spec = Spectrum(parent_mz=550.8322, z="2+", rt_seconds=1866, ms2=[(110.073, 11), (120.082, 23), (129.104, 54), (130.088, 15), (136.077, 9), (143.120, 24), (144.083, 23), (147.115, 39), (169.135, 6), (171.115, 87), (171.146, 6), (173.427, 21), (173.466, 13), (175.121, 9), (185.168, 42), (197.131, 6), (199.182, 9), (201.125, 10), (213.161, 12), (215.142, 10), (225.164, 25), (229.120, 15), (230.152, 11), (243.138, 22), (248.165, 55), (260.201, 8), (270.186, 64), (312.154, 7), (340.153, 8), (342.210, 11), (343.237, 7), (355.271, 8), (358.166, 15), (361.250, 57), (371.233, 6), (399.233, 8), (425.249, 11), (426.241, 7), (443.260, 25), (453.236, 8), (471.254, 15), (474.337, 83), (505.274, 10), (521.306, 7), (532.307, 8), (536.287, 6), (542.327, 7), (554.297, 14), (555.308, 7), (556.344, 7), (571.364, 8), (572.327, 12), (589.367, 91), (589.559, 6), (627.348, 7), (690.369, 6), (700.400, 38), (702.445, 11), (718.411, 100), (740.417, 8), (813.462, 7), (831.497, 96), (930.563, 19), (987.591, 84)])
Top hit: IGVIEN[Deamidated]LLTK
Confidence in the match: confident, 99%
Next best: n/a
Calculated monoisotopic mass: 1099.6489 Da; Intensity explained: 76%; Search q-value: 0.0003; From protein: Phosphoglycerate kinase (pgk, Q8RFN7); Location: 209-218
Assigned peaks: 129.10: y1-H2O | 130.09: y1-NH3 | 143.12: a2 | 147.12: y1 | 171.12: b2 | 185.17: internal VI-CO | 197.13: internal LT-H2O | 213.16: internal VI | 215.14: internal LT | 230.15: y2-H2O | 243.14: internal IE | 248.17: y2 | 270.19: b3 | 340.15: internal IEN[Deamidated]-H2O | 342.21: internal VIE | 343.24: y3-H2O | 358.17: internal IEN[Deamidated] | 361.25: y3 | 399.23: internal GVIE | 443.26: internal N[Deamidated]LLT | 471.25: internal IEN[Deamidated]L | 474.34: y4 | 542.33: precursor-NH3++ | 589.37: y5 | 627.35: b6 | 700.40: y6-H2O | 718.41: y6 | 831.50: y7 | 930.56: y8 | 987.59: y9

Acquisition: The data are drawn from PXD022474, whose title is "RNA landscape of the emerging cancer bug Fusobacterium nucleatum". Sample source (organism): Fusobacterium nucleatum subsp. nucleatum ATCC 23726. Sample conditions: strain: ATCC 23726. Protein cleavage by trypsin. Measured on Orbitrap Fusion (HCD).